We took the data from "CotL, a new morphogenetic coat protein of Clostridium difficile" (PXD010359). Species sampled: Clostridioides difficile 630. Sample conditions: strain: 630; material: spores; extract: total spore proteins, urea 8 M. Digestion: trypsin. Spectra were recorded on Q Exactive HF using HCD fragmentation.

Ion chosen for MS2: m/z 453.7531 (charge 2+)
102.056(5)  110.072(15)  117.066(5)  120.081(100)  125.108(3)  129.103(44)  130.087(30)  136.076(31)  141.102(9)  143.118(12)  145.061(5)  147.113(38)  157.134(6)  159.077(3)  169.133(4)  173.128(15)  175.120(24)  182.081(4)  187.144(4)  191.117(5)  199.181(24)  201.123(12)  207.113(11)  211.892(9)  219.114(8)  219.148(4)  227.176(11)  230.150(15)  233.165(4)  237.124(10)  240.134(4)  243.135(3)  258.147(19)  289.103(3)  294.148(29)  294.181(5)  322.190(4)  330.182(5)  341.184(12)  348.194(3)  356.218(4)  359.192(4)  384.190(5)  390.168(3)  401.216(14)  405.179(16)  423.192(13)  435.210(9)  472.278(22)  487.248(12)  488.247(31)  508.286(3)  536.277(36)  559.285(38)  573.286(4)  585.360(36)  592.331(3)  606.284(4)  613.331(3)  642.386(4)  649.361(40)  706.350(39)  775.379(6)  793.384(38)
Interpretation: SGIILEM[Oxidation]K [high]
PTMs: oxidation on M7
Formula: C39H71N9O13S
Theoretical neutral mass: 905.4892 Da
Share of listed intensity explained: 39%
Bond coverage: 6 of 7
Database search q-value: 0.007
Protein: Acyl-CoA N-acyltransferase (CD630_36190, Q181L9)
Residues: 3-10
Assignments: 102.056 (imm. E), 117.066 (a(2)), 129.103 (y(1)-H2O), 130.087 (y(1)-NH3), 145.061 (b(2)), 147.113 (y(1)), 230.150 (a(3)), 240.134 (b(3)-H2O), 258.147 (b(3)), 294.148 (y(2)), 356.218 (internal-ILE), 359.192 (y(3)-CH4SO), 390.168 (internal-LEM[Oxidation]), 405.179 (y(3)-H2O), 423.192 (y(3)), 472.278 (y(4)-CH4SO), 536.277 (y(4)), 585.360 (y(5)-CH4SO), 649.361 (y(5))